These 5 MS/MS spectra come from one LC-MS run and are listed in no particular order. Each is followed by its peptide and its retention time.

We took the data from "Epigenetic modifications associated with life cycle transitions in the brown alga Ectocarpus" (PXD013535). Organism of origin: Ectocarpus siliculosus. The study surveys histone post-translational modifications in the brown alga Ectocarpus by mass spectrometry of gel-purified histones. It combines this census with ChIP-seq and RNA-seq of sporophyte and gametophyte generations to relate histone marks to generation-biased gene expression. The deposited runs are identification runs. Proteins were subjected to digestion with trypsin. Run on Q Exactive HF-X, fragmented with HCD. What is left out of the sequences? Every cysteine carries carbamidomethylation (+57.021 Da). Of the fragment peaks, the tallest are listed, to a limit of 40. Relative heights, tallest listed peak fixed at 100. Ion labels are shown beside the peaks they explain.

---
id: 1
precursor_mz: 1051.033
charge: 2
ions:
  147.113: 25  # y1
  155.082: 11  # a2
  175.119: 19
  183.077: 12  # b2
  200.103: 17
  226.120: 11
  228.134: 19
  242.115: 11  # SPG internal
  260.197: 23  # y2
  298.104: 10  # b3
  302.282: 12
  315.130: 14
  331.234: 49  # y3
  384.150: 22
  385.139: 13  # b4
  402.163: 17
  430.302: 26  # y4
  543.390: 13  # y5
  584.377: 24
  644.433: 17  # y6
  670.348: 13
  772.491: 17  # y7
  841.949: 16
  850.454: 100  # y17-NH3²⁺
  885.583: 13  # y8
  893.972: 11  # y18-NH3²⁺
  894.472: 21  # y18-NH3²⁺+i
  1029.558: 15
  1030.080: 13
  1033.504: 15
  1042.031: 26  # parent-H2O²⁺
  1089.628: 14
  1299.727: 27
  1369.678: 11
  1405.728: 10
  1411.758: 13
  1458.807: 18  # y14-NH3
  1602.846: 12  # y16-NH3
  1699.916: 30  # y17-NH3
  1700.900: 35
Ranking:
#1 [Gln->pyro-Glu]-QADSPGSNNGTGFLQTLVALK	confident
tR = 86.4 min

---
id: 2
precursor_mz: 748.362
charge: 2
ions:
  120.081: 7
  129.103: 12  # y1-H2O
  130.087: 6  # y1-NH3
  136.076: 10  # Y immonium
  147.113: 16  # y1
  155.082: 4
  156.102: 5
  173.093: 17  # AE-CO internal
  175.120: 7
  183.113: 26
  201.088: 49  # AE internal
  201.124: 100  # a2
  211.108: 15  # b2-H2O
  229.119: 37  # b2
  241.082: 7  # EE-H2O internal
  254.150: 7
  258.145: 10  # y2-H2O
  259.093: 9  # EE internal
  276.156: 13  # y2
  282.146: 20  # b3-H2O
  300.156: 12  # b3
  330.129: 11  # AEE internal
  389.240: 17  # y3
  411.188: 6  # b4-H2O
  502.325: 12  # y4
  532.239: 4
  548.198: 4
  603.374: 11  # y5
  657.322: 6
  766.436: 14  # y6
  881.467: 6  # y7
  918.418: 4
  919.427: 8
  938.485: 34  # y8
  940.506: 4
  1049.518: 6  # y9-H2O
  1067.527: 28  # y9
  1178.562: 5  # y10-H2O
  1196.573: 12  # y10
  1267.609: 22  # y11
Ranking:
#1 EVAEEGDYTLLEK	confident
tR = 55.6 min

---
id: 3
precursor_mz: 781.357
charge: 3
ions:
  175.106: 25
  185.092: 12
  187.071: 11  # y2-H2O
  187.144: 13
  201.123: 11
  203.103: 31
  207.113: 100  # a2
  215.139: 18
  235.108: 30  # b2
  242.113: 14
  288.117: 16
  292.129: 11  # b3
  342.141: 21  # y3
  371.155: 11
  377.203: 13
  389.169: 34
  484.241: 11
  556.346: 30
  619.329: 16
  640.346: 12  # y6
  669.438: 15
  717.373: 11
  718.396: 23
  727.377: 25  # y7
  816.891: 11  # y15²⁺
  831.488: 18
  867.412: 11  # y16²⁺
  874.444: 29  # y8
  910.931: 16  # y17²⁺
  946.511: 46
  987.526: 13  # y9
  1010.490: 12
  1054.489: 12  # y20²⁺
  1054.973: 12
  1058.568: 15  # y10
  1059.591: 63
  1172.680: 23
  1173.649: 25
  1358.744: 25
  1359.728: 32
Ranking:
#1 SFGTESTGDTWDALFSGLKHDA	confident
tR = 84.4 min

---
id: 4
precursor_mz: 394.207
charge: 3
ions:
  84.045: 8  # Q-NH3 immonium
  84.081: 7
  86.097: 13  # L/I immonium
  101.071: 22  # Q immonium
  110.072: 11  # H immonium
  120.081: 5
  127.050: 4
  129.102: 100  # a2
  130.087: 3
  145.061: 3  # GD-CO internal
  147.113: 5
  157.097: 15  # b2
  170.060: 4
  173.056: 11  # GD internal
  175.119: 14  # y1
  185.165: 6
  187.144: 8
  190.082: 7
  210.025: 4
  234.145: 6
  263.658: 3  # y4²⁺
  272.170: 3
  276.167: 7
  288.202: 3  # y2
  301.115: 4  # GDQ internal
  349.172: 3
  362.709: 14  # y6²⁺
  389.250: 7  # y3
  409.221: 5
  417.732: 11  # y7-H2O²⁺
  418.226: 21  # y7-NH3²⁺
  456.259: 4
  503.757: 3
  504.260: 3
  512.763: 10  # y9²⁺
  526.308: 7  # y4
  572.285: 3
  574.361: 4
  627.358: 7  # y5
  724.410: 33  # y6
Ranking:
#1 GVGDQPTHTIR	confident
tR = 23.6 min

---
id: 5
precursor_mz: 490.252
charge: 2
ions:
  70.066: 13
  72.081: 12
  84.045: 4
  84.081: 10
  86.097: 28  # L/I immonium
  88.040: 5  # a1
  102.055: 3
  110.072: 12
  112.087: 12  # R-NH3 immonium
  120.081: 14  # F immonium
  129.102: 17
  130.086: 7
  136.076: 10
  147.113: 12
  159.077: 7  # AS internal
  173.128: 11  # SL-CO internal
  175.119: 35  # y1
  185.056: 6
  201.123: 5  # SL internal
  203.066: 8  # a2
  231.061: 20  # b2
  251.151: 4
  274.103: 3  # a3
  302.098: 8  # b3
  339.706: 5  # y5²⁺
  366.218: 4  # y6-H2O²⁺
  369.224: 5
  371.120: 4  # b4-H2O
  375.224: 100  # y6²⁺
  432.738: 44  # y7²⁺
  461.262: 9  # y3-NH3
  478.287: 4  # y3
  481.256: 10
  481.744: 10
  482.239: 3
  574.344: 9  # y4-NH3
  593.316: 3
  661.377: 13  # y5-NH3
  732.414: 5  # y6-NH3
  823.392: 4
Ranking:
#1 DDASLFRR	confident
tR = 34.9 min